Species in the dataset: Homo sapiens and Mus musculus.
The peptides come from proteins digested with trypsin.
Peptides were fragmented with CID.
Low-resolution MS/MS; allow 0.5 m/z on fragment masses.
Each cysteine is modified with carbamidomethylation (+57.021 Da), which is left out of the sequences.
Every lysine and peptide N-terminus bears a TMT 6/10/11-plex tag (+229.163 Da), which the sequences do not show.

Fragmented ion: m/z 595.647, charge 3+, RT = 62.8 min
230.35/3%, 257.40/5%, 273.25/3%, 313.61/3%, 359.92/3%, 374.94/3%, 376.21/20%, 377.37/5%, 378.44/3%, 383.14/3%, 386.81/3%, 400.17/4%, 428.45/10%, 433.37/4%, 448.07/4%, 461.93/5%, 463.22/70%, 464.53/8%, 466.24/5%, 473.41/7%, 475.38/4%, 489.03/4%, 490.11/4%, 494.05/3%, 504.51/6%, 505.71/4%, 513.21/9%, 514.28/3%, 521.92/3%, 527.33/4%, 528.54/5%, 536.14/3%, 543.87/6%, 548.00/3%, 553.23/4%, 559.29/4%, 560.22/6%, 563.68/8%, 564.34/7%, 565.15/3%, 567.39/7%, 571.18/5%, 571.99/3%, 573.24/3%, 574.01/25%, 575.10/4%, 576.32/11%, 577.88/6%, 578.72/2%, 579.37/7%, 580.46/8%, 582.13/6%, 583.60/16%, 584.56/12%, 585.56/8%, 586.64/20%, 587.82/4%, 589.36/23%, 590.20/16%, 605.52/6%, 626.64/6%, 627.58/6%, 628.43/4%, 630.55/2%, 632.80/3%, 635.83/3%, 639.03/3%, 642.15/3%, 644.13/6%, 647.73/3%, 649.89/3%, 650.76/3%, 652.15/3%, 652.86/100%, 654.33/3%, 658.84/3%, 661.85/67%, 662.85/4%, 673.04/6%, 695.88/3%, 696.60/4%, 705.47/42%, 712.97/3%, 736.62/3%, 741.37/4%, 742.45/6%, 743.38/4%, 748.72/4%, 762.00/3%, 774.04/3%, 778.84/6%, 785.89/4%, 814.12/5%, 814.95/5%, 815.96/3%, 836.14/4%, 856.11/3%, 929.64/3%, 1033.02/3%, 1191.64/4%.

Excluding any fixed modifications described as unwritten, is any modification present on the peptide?
Yes. Modification list: oxidation on M2.

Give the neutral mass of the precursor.
The calculation (m/z − 1.00728) × 3 returns 1783.919 Da.

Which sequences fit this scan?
{"SM[Oxidation]WSVNGDSISK": "95%"}

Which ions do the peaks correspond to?
376.21 -> y1; 377.37 -> y1 isotope; 463.22 -> y2; 576.32 -> y3; 652.86 -> b10-H2O++; 705.47 -> b11++

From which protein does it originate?
Synaptojanin-1 (SYNJ1, O43426, Homo sapiens), residues 427 to 438 (shared; other genes: 1).